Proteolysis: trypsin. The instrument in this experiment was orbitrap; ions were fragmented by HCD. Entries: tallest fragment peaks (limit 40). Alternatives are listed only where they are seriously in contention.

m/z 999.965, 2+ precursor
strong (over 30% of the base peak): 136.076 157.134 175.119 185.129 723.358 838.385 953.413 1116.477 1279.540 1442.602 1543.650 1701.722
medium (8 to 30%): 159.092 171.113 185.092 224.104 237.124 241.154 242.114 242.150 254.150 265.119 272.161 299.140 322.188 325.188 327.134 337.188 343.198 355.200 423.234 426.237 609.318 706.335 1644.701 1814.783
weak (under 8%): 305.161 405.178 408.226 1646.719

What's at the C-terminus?
R (arginine).

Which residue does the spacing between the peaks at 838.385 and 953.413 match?
The gap is 115.028, which matches aspartate (D), residue mass 115.027.

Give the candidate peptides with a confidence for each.
IALGTTYYYDDNWTFR (0.99)

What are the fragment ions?
136.08 (imm Y), 157.13 (a2), 159.09 (imm W), 171.11 (int LG), 175.12 (y1), 185.13 (b2), 237.12 (int TY-CO), 242.15 (int ALG), 254.15 (int LGT-H2O), 265.12 (int TY), 272.16 (int LGT), 299.14 (int YY-CO), 305.16 (y2-NH3), 322.19 (y2), 327.13 (int YY), 343.20 (int ALGT), 423.23 (y3), 609.32 (y4), 706.34 (y5-NH3), 723.36 (y5), 838.39 (y6), 953.41 (y7), 1116.48 (y8), 1279.54 (y9), 1442.60 (y10), 1543.65 (y11), 1644.70 (y12), 1701.72 (y13)

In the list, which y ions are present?
y1, y2, y3, y4, y5, y6, y7, y8, y9, y10, y11, y12 and y13.

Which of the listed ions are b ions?
b2.

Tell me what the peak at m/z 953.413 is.
m/z 953.413 is labelled y7, which refers to the last 7 residues (DDNWTFR), charge 1+.